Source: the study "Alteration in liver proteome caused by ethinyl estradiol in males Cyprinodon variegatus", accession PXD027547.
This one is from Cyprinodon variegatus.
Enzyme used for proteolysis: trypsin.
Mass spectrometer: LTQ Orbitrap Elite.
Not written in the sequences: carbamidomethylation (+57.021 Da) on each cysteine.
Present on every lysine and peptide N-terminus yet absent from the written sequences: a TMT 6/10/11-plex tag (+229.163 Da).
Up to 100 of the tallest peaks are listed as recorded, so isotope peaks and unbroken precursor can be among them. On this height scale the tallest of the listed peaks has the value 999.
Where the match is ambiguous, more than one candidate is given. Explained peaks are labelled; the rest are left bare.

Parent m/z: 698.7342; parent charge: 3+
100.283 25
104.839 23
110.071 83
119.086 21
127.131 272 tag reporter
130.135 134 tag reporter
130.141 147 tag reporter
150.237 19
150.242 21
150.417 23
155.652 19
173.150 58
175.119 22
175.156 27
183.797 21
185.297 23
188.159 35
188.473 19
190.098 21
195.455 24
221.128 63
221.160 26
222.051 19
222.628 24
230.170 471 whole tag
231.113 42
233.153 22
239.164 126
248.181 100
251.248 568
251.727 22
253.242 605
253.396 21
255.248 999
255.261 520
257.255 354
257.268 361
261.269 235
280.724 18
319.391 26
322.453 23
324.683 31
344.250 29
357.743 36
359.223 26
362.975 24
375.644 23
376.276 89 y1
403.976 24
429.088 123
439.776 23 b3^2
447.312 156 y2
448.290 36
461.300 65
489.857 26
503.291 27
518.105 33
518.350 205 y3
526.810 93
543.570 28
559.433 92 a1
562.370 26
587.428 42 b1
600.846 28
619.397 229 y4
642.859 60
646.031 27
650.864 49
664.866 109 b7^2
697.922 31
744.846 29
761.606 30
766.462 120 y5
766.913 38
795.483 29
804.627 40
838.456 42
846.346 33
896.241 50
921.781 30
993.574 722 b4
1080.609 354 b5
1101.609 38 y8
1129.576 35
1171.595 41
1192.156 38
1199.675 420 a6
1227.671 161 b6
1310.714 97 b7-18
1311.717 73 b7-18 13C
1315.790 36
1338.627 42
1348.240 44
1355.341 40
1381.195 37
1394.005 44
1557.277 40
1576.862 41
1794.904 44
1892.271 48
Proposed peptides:
#1 KQYDSFTFTAAK (0.99)
Mass error: +2.0 ppm
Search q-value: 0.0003
Neutral mass: 2093.181 Da
Order taken from the database: Q2-Y3